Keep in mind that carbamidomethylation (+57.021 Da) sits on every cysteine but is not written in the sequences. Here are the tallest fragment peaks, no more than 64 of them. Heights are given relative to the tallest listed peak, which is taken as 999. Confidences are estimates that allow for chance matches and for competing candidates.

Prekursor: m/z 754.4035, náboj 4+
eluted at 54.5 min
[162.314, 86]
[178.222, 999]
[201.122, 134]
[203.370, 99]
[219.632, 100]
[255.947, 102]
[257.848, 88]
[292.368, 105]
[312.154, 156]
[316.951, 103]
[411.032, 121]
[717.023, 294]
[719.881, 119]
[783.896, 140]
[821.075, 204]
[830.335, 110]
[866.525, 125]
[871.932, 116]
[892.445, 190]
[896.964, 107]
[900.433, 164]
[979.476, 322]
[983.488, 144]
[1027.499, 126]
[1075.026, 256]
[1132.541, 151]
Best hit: IKTVIPVDPSGDGGLMDIVKSPTYIQDR [60%]
Peak labels:
[162.314, 86] (unassigned)
[178.222, 999] (unassigned)
[201.122, 134] (unassigned)
[203.370, 99] (unassigned)
[219.632, 100] (unassigned)
[255.947, 102] (unassigned)
[257.848, 88] (unassigned)
[292.368, 105] (unassigned)
[312.154, 156] (internal PVD)
[316.951, 103] (unassigned)
[411.032, 121] (unassigned)
[717.023, 294] (y20+++)
[719.881, 119] (unassigned)
[783.896, 140] (unassigned)
[821.075, 204] (unassigned)
[830.335, 110] (unassigned)
[866.525, 125] (b8)
[871.932, 116] (unassigned)
[892.445, 190] (y7)
[896.964, 107] (y16++)
[900.433, 164] (unassigned)
[979.476, 322] (y8)
[983.488, 144] (unassigned)
[1027.499, 126] (unassigned)
[1075.026, 256] (y20++)
[1132.541, 151] (y21++)

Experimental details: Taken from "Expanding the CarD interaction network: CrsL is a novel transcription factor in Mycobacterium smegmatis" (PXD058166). Taxon: Mycolicibacterium smegmatis. Conditions of this sample: material: cells; genotype: ApeB-FLAG; treatment: anhydrotetracycline induction; dose: 10 ng/mL anhydrotetracycline; time: stationary phase (24 h); medium: Middlebrook 7H9 with 0.2% glycerol and 0.05% Tween 80; extract: anti-FLAG immunoprecipitation eluate. Protease for the digest: trypsin. Recorded with HCD fragmentation (instrument: Orbitrap Fusion Lumos).